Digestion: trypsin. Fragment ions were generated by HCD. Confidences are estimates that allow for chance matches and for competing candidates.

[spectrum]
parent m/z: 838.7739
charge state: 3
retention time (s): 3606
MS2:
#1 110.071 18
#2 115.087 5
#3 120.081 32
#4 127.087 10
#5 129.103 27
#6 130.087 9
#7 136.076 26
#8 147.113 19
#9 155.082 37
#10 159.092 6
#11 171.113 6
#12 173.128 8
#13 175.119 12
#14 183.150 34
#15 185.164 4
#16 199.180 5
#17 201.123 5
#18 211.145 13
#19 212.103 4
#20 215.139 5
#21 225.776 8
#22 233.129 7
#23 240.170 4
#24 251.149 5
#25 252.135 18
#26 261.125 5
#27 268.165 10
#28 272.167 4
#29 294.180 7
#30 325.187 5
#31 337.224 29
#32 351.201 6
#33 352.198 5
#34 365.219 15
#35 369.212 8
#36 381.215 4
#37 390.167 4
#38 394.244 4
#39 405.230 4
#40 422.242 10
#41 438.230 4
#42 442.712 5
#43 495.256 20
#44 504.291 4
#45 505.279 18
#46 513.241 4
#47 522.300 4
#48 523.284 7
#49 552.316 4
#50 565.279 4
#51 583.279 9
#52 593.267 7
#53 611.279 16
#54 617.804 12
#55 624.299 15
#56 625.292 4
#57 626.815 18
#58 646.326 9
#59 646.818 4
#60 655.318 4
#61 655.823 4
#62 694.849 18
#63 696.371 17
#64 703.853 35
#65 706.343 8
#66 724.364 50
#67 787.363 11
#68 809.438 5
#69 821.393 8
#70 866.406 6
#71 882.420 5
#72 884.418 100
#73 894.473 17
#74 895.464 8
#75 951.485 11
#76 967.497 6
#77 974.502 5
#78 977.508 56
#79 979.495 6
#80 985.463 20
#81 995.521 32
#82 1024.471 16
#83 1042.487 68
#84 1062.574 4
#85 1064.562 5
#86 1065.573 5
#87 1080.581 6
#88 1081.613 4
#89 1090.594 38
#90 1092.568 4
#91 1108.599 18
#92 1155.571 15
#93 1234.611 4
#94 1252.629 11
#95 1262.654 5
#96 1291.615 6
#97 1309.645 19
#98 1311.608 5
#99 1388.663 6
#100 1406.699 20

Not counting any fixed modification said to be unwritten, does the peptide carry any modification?
The answer is no.

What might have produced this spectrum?
GDSLTHLIGTIPGPLGTPYEGGSFK 90%

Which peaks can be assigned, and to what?
110.071 is imm H, 120.081 is imm F, 127.087 is internal PG-CO, 129.103 is y1-H2O, 130.087 is y1-NH3, 136.076 is imm Y, 147.113 is y1, 155.082 is internal PG, 171.113 is internal IG, 173.128 is internal SL-CO, 183.150 is internal IP-CO, 201.123 is internal SL, 211.145 is internal IP, 215.139 is internal LT, 233.129 is internal PY-CO, 251.149 is internal HL, 252.135 is internal PGP, 261.125 is internal PY, 268.165 is internal IPG, 294.180 is y2, 325.187 is internal GPLG, 352.198 is internal LTH, 365.219 is internal IPGP, 369.212 is internal GTIP, 381.215 is y3, 390.167 is internal PYE, 422.242 is internal PGPLG, 438.230 is y4, 442.712 is y8^2+, 495.256 is y5, 593.267 is b6-H2O, 611.279 is b6, 617.804 is y12-H2O^2+, 624.299 is y6, 626.815 is y12^2+, 646.326 is y13-H2O^2+, 646.818 is y13-NH3^2+, 655.318 is y13^2+, 655.823 is y13^2+ M+1, 694.849 is y14-H2O^2+, 696.371 is a7, 703.853 is y14^2+, 724.364 is b7, 787.363 is y7, 866.406 is y8-H2O, 884.418 is y8, 894.473 is b9, 977.508 is b10-H2O, 985.463 is y9, 995.521 is b10, 1024.471 is y10-H2O, 1042.487 is y10, 1090.594 is b11-H2O, 1108.599 is b11, 1155.571 is y11, 1234.611 is y12-H2O, 1252.629 is y12, 1309.645 is y13, 1406.699 is y14

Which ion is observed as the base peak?
The identity of the m/z 884.418 peak is y8: the last 8 residues (PYEGGSFK), charge 1+.

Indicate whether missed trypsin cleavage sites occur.
It has none.